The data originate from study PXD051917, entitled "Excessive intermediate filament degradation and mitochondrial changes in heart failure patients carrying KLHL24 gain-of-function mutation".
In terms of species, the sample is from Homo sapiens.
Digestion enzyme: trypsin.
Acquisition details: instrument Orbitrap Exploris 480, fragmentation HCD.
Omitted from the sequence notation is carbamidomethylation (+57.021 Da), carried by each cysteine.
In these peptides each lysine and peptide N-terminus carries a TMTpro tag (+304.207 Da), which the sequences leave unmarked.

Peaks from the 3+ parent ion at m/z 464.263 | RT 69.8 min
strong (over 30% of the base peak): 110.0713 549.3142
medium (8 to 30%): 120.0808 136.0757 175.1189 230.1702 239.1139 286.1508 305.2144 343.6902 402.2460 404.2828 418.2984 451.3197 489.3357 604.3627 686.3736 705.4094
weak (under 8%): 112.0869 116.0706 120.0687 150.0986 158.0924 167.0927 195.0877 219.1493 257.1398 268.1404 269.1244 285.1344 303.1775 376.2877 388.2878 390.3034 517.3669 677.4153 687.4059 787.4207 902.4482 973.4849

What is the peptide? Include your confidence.
LADTHFVQR (secure, 99%)

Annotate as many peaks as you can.
110.0713 (immonium H); 549.3142 (y4); 604.3627 (b3); 175.1189 (y1); 305.2144 (whole tag); 402.2460 (y3); 418.2984 (b1); 343.6902 (y5²⁺); 120.0808 (immonium F); 705.4094 (b4); 286.1508 (y2-NH3); 686.3736 (y5); 489.3357 (b2); 239.1139 (int. TH); 787.4207 (y6); 973.4849 (y8); 303.1775 (y2); 390.3034 (a1); 257.1398 (int. HF-CO); 902.4482 (y7); 158.0924 (y1-NH3); 285.1344 (int. HF); 112.0869 (immonium R-NH3); 677.4153 (a4); 687.4059 (b4-H2O)

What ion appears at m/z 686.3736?
Identity of m/z 686.3736: y5 - the last 5 residues (HFVQR), charge 1+.

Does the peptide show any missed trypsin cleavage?
Zero.